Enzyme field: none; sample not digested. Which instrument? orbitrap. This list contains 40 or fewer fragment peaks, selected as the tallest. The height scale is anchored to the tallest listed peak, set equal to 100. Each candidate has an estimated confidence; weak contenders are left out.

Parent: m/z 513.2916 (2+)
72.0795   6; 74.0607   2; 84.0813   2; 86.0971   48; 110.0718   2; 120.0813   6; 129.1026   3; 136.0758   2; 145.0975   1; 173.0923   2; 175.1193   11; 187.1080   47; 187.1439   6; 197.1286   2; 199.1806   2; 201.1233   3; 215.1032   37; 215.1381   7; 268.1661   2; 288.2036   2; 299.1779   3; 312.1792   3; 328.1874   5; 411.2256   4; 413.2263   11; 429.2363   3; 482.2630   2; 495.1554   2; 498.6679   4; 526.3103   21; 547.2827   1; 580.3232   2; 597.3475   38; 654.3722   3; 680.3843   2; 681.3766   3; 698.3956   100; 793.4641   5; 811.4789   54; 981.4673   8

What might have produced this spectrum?
1) DVITALTHR - 0.99

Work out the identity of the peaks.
{"immonium V": 72.0795, "immonium T": 74.0607, "immonium L/I": 86.0971, "immonium H": 110.0718, "int(TA-CO)": 145.0975, "int(TA)": 173.0923, "y1+": 175.1193, "a2+": 187.1080, "int(IT-CO)": 187.1439, "int(IT-H2O)": 197.1286, "b2+": 215.1032, "int(IT)": 215.1381, "y5++": 299.1779, "y2+": 312.1792, "b3+": 328.1874, "b4-H2O+": 411.2256, "y3+": 413.2263, "b4+": 429.2363, "b5-H2O+": 482.2630, "y4+": 526.3103, "y5-NH3+": 580.3232, "y5+": 597.3475, "y6-H2O+": 680.3843, "y6+": 698.3956, "y7-H2O+": 793.4641, "y7+": 811.4789}

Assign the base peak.
m/z 698.3956: y6+, the last 6 residues (TALTHR), charge 1+.

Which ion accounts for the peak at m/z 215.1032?
m/z 215.1032 is b2+: the first 2 residues (DV), charge 1+.

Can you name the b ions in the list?
b2, b3 and b4.

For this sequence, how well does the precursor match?
The m/z should be 513.2905 in theory, so the error is +2.0 ppm.